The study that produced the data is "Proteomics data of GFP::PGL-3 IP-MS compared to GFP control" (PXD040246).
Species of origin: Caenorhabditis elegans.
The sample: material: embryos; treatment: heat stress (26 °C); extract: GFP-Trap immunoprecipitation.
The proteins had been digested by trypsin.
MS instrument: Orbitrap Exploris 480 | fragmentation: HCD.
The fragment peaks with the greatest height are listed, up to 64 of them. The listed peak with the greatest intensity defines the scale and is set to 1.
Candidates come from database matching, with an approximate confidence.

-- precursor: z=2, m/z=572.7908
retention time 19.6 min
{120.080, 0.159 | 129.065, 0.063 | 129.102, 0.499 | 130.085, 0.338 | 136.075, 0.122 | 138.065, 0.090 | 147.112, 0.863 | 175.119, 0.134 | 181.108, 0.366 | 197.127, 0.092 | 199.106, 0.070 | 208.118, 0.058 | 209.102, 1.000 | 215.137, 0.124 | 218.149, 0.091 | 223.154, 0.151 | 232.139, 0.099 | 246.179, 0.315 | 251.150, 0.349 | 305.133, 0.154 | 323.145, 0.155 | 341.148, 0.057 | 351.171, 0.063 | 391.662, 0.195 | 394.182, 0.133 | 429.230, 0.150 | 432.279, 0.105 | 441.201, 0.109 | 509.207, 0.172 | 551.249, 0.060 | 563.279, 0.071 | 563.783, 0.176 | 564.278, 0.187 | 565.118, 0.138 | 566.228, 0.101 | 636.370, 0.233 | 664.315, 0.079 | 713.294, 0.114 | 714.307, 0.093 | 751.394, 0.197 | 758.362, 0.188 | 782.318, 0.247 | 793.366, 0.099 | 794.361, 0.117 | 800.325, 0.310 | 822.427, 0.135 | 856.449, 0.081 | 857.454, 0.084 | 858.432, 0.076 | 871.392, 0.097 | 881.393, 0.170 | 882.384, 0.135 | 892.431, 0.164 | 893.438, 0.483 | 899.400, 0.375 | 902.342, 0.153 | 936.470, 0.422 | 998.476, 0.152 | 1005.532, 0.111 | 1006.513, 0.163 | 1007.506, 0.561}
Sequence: HANAN[Deamidated]GFSVVK [secure, 99%]
Share of listed intensity explained: 67%
Backbone bonds with an ion: 10 of 10
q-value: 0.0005
Organism: Caenorhabditis elegans
Residues whose order the peaks leave open: none
Identified fragments:
  147.112 y1
  246.179 y2
  432.279 y4
  636.370 y6
  751.394 y7
  822.427 y8
  936.470 y9
  1007.506 y10
  209.102 b2
  323.145 b3
  394.182 b4
  509.207 b5
  566.228 b6
  713.294 b7
  800.325 b8
  899.400 b9
  998.476 b10
  129.102 y1-H2O
  130.085 y1-NH3
  305.133 b3-H2O
  782.318 b8-H2O
  391.662 b8-H2O++
  881.393 b9-H2O
  882.384 b9-NH3
  441.201 b9-H2O++
  181.108 a2
  563.783 precursor-H2O++
  564.278 precursor-NH3++
  120.080 F immonium